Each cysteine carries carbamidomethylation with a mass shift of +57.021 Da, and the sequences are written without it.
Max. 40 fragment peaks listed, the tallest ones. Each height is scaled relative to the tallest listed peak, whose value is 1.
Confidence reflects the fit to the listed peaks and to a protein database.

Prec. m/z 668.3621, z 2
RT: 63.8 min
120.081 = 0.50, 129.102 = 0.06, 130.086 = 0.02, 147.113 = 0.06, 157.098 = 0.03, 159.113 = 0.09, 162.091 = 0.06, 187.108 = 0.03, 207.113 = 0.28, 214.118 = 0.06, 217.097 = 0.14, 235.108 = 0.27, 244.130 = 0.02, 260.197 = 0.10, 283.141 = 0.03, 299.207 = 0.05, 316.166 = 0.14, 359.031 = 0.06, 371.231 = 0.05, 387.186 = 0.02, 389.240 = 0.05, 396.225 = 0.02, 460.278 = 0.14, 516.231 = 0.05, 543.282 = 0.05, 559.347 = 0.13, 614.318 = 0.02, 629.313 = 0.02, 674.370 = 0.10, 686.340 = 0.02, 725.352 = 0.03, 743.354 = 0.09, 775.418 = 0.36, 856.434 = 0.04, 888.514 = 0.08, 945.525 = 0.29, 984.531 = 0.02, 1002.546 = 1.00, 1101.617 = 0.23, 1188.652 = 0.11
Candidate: FSVGGLTDVAEIK (confidence 0.99)
Chemical formula: C60H98N14O20
Monoisotopic mass: 1334.7082 Da
Precursor error: +1.1 ppm
Explained intensity: 89%
Bond coverage: 12 of 12
Source protein: Lon protease homolog, mitochondrial (PIM1, A0A8S9A5D7)
Protein's organism: Sordaria macrospora
Precursor neutral mass: 1334.710 Da
Order taken from the database: none
Explained peaks: 120.081 is immonium F | 129.102 is y1-H2O | 130.086 is y1-NH3 | 147.113 is y1 | 157.098 is internal-VG | 159.113 is internal-SV-CO | 187.108 is internal-SV | 207.113 is a2 | 214.118 is internal-VGG | 217.097 is b2-H2O | 235.108 is b2 | 244.130 is internal-SVG | 260.197 is y2 | 316.166 is b3-H2O | 371.231 is y3-H2O | 387.186 is internal-GLTD | 389.240 is y3 | 460.278 is y4 | 559.347 is y5 | 674.370 is y6 | 775.418 is y7 | 888.514 is y8 | 945.525 is y9 | 984.531 is y10-H2O | 1002.546 is y10 | 1101.617 is y11 | 1188.652 is y12

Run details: Sample from Sordaria macrospora. Sample conditions: strain: R19027 (wild type); genotype: wild type; genome: PRJNA391581; material: mycelium; time: 7 days; medium: BMM liquid medium; method: trypsin digestion, pH 8. Protein cleavage by trypsin.